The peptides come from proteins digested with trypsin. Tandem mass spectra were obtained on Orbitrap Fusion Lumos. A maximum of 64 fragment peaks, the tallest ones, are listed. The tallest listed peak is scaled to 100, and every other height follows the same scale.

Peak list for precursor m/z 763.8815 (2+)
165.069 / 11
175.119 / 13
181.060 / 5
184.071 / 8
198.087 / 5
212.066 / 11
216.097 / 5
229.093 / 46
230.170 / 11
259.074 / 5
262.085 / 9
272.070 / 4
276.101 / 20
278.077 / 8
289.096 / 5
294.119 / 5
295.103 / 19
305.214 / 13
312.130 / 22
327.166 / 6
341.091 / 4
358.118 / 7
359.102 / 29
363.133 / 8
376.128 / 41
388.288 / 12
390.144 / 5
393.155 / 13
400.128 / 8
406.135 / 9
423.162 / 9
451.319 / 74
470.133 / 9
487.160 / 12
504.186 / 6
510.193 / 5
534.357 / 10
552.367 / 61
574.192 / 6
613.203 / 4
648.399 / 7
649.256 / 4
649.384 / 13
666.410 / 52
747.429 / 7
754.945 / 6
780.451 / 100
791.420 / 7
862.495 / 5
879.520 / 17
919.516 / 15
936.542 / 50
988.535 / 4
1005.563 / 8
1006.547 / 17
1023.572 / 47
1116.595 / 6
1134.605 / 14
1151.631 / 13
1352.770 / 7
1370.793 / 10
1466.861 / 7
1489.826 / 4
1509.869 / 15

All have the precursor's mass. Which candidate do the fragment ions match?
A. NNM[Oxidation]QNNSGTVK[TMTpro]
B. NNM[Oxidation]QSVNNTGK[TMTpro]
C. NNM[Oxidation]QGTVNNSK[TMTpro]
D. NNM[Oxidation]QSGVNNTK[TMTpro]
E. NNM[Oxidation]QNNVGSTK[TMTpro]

D.

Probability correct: 0.99
Ions assigned: 198.087 int. QS-H2O, 212.066 b(2)-NH3, 216.097 int. QS, 229.093 b(2), 262.085 int. NM[Oxidation], 276.101 int. M[Oxidation]Q, 305.214 intact tag, 312.130 b(3)-CH4SO, 358.118 b(3)-H2O, 359.102 b(3)-NH3, 363.133 int. M[Oxidation]QS, 376.128 b(3), 390.144 int. NM[Oxidation]Q, 451.319 y(1), 487.160 b(4)-NH3, 504.186 b(4), 534.357 y(2)-H2O, 552.367 y(2), 574.192 b(5)-NH3, 648.399 y(3)-H2O, 649.384 y(3)-NH3, 666.410 y(3), 780.451 y(4), 862.495 y(5)-NH3, 879.520 y(5), 919.516 y(6)-NH3, 936.542 y(6), 1005.563 y(7)-H2O, 1006.547 y(7)-NH3, 1023.572 y(7), 1134.605 y(8)-NH3, 1151.631 y(8)